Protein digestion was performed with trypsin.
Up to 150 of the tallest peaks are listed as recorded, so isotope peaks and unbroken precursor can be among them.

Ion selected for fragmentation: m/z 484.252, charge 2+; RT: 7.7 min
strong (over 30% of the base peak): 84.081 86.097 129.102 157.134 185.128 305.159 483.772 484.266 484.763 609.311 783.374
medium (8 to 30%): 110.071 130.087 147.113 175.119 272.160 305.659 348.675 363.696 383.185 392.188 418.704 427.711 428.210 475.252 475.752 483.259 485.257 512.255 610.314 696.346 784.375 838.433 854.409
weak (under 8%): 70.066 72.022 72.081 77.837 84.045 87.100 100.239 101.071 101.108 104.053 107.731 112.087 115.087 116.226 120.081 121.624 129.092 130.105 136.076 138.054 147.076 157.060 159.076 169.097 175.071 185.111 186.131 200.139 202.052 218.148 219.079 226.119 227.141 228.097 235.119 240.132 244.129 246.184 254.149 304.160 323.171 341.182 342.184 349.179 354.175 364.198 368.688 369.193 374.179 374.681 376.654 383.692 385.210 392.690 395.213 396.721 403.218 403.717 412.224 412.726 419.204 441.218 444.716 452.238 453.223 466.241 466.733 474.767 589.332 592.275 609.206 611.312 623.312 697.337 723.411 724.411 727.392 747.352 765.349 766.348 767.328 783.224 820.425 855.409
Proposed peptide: LASSPAHER (0.99)
Modifications: none | Monoisotopic mass: 966.4883 Da | Intensity explained: 57% | Bonds covered: 8 of 8 | Precursor neutral mass: 966.489 Da | Residues whose order the peaks leave open: none
Ions assigned: 70.066 P immonium, 84.045 E-H2O immonium, 86.097 L/I immonium, 87.100 L/I immonium M+1, 110.071 H immonium, 112.087 R-NH3 immonium, 147.076 int(SS-CO), 157.060 int(SS-H2O), 157.134 a(2), 159.076 int(AS), 169.097 int(PA), 175.071 int(SS), 175.119 y(1), 185.128 b(2), 186.131 b(2) M+1, 254.149 b(3)-H2O, 272.160 b(3), 304.160 y(2), 305.159 y(5)^2+, 305.659 y(5)^2+ M+1, 341.182 b(4)-H2O, 342.184 b(4)-H2O M+1, 348.675 y(6)^2+, 349.179 y(6)^2+ M+1, 383.185 y(7)-H2O^2+, 392.188 y(7)^2+, 392.690 y(7)^2+ M+1, 418.704 y(8)-H2O^2+, 419.204 y(8)-H2O^2+ M+1, 427.711 y(8)^2+, 428.210 y(8)^2+ M+1, 441.218 y(3), 512.255 y(4), 609.311 y(5), 610.314 y(5) M+1, 611.312 y(5) M+2, 696.346 y(6), 783.374 y(7), 784.375 y(7) M+1, 854.409 y(8), 855.409 y(8) M+1